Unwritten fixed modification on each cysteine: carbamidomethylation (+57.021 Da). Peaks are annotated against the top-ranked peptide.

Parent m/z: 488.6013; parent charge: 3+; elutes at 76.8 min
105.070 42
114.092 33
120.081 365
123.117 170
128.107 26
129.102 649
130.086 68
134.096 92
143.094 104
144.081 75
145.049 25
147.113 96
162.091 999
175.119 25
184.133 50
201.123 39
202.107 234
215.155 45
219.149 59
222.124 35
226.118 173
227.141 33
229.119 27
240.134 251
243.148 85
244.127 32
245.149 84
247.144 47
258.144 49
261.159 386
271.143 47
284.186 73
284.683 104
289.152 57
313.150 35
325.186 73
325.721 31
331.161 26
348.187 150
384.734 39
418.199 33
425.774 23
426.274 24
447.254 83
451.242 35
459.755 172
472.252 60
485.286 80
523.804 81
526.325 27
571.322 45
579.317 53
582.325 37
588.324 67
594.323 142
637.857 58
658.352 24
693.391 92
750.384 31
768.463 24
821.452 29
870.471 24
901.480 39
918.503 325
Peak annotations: 147.11: y1; 261.16: y2; 348.19: y3; 447.25: y4; 594.32: y5; 693.39: y6; 821.45: y7; 918.50: y8; 459.76: y8++; 523.80: y9++; 588.32: y10++; 637.86: y11++; 289.15: b2; 418.20: b3; 870.47: b7; 129.10: y1-H2O; 130.09: y1-NH3; 244.13: y2-NH3; 331.16: y3-NH3; 901.48: y8-NH3; 451.24: y8-NH3++; 579.32: y10-H2O++; 271.14: b2-H2O; 162.09: a1; 201.12: VE-CO internal; 219.15: VF-CO internal; 226.12: PQ internal; 229.12: VE internal; 240.13: EK-H2O internal; 247.14: VF internal; 258.14: EK internal; 325.19: PQV internal; 472.25: PQVF internal; 571.32: PQVFV internal; 658.35: PQVFVS internal; 120.08: Imm-F
Proposed peptides:
#1 (ac)-FVEKPQVFVSNK: 85%
#2 other: 15%
Modifications: acetylation on the N-terminus
Chemical formula: C69H106N16O19
Error: +0.0 ppm
Bonds covered: 11 of 11
Taxon: Mus musculus
Stretches of unproven order: none

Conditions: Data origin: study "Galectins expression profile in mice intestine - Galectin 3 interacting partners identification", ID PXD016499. The sample is from Mus musculus. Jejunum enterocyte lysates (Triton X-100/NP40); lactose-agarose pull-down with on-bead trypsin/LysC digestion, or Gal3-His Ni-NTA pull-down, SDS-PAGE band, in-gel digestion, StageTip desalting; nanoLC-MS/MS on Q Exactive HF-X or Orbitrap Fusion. Recorded for this sample: strain: C57BL/6; material: jejunum enterocytes. Enzyme used for proteolysis: trypsin. How were the ions fragmented? By HCD.